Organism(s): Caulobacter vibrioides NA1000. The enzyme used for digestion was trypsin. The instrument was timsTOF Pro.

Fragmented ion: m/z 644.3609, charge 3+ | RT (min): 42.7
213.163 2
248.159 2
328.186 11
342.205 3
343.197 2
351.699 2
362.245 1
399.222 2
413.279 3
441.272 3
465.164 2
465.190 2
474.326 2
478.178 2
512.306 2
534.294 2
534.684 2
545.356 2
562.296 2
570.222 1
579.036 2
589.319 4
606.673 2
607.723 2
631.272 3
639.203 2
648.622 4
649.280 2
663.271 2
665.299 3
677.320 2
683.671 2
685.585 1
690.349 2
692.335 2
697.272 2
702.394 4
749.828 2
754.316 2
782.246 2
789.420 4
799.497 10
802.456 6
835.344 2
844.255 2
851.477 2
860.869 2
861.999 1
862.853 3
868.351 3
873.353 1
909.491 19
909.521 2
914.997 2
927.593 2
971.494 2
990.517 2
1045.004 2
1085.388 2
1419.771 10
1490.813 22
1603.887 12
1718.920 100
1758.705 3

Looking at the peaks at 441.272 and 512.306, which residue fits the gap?
The gap amounts to 71.034; the matching residue is alanine (A) at residue mass 71.037.

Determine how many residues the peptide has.
It contains 17 residues.

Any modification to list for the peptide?
No modification to report.

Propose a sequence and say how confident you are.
{"IVDLAYDDVKPLDILTK": "99%"}

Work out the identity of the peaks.
213.163 b2 | 248.159 y2 | 328.186 b3 | 342.205 internal LDI | 343.197 internal DVK | 399.222 internal VDLA | 441.272 b4 | 465.164 internal AYDD | 474.326 y4 | 512.306 b5 | 799.497 y7 | 802.456 y14^2+ | 909.491 y16^2+ | 927.593 y8 | 1419.771 y12 | 1490.813 y13 | 1603.887 y14 | 1718.920 y15

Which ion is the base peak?
m/z 1718.920 = y15; the last 15 residues (DLAYDDVKPLDILTK), charge 1+.

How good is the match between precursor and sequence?
Calc. m/z 644.3627, error -2.8 ppm.